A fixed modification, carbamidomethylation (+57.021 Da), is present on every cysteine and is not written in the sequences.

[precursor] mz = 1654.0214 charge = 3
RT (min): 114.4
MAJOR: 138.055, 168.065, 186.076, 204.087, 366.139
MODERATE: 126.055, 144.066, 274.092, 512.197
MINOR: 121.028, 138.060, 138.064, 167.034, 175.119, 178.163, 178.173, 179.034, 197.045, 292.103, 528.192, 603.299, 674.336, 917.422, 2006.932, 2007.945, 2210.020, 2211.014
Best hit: unknown
Neutral mass: 4959.042 Da

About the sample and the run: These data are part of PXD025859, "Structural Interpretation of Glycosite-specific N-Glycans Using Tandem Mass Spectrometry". Recorded for this sample: organism: Mus musculus; material: brain; treatment: untreated; extract: C18 desalting, MAX then HILIC glycopeptide enrichment. enzyme=trypsin. The measurements used Orbitrap Fusion Lumos as the mass spectrometer and HCD for fragmentation.